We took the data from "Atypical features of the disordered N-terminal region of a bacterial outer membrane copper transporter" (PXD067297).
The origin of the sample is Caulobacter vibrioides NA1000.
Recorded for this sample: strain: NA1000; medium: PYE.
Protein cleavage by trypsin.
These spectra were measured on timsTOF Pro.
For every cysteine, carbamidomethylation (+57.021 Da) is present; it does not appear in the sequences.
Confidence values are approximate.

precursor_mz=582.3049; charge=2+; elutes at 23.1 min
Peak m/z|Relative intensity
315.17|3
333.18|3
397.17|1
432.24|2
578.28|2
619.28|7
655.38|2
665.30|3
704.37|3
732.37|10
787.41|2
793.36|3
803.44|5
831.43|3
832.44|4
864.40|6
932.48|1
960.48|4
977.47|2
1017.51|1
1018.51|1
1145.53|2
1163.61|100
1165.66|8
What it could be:
#1 RDEAFLVEGK (confidence 99%)
Mods: none; Calculated mass: 1162.5982 Da; Precursor error: -2.6 ppm; Bonds covered: 5 of 9; Protein match: Ribokinase (rbsK, A0A0H3C8D6); Position in protein: 230-239; Precursor neutral mass: 1162.595 Da; Residues whose order the peaks leave open: R1-F5
Ion assignments:
mz,ion
315.17,y(3)-H2O
333.18,y(3)
432.24,y(4)
619.28,b(5)
732.37,b(6)
803.44,a(7)
831.43,b(7)
932.48,a(8)
960.48,b(8)
1017.51,b(9)
1018.51,b(9) isotope
1163.61,precursor
Probable second peptide in the scan: WLAQSGVCSR [z=2] - y(5) 578.28, y(6) 665.30, y(7) 793.36, y(8) 864.40